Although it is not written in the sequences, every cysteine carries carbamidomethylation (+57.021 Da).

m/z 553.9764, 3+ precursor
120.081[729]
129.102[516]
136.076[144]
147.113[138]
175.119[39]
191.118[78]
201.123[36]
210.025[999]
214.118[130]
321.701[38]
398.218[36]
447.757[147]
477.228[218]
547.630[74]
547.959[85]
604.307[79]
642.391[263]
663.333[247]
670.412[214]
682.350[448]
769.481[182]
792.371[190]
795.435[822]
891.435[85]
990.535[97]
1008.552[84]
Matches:
1. SKEVLLVVESVSNEK | probable, 90%
Formula: C72H126N18O26
Explained intensity: 29%
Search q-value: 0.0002
Fragment annotation:
  129.102 y1-H2O
  147.113 y1
  477.228 y4
  663.333 y6
  670.412 b6
  769.481 b7
  792.371 y7
  891.435 y8

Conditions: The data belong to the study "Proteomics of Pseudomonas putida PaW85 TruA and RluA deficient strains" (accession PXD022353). Biological source: Pseudomonas putida KT2440. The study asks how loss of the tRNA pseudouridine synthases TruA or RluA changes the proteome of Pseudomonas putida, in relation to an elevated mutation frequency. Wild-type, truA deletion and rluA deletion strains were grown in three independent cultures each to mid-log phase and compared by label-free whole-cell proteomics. Experimental condition: strain: PaW85 (KT2440 isogenic); material: whole cells; genotype: rluA deletion; medium: M9 glucose + casamino acids; time: mid-log phase. Digestion of the proteins employed trypsin. Note that the instrument was LTQ Orbitrap XL.